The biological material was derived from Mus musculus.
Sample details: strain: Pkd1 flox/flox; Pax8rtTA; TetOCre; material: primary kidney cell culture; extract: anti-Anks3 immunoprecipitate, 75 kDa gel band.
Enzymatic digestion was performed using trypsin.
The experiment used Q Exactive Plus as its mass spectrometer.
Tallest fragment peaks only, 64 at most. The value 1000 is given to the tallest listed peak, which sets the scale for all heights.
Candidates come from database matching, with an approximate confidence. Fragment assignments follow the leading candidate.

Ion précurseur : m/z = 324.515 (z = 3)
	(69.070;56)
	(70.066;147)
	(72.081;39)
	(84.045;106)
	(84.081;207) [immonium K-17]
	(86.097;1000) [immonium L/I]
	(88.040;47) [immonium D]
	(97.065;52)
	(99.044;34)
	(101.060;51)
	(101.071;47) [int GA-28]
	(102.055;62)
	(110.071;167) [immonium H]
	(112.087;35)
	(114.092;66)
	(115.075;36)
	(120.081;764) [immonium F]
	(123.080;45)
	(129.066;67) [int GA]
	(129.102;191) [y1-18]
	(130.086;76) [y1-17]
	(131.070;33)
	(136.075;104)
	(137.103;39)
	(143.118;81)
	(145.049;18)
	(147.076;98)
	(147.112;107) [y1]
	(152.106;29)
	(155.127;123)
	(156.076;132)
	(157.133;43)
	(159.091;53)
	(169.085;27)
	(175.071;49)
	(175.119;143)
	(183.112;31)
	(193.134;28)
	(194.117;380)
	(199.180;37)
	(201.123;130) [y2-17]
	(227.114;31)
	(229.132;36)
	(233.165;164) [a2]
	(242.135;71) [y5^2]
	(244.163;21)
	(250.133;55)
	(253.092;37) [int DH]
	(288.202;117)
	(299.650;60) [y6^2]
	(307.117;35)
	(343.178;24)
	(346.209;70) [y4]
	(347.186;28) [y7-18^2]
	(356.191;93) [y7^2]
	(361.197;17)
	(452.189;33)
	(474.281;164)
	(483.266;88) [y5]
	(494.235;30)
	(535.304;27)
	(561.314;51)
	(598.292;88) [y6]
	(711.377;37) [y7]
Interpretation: FILDHGAAK
Conf.: secure, 99%
Modified residues: none
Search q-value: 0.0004
Organism: Mus musculus
Peptide ends: one end was not made by the enzyme
Order not fixed by the main ion series: F1-I2, G6-A8